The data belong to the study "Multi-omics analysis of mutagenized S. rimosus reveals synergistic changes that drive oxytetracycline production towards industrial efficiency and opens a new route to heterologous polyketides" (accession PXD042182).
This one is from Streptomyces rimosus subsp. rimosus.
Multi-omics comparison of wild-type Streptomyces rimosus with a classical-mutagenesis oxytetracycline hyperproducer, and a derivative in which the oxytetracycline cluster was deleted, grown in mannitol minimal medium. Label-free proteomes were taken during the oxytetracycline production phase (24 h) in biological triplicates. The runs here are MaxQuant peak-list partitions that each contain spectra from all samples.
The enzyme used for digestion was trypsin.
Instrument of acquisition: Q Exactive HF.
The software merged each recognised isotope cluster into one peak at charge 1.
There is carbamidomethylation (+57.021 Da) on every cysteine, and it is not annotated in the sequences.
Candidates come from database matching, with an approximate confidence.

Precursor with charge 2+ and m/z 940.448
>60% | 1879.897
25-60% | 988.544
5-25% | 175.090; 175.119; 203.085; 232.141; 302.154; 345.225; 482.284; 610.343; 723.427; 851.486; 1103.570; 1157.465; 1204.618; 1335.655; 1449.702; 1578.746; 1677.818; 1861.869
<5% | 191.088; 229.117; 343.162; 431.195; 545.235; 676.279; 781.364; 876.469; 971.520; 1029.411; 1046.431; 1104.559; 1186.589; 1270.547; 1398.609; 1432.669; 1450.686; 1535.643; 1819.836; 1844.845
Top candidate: AMVENMTDHQIQHLGR
Probability: 99%
Runners-up: -
Modified residues: none
Elemental formula: C77H126N26O25S2
Calculated monoisotopic mass: 1878.8829 Da
Matched intensity: 88%
Backbone bonds with an ion: 14 of 15
Protein match: Pyruvate dehydrogenase E1 component (aceE1, A0ABY3Z6V9)
Organism: Streptomyces rimosus
Order taken from the database: A1-M2
Identified fragments: a2 at 175.090, y1 at 175.119, b2 at 203.085, internal VE at 229.117, y2 at 232.141, b3 at 302.154, internal VEN at 343.162, y3 at 345.225, b4 at 431.195, y4 at 482.284, b5 at 545.235, y5 at 610.343, b6 at 676.279, y6 at 723.427, y13-NH3^2 at 781.364, y7 at 851.486, y8-NH3 at 971.520, y8 at 988.544, b9 at 1029.411, y9 at 1103.570, b10 at 1157.465, y10 at 1204.618, b11 at 1270.547, y11 at 1335.655, b12 at 1398.609, y12-NH3 at 1432.669, y12 at 1449.702, y13 at 1578.746, y14 at 1677.818, prec at 1879.897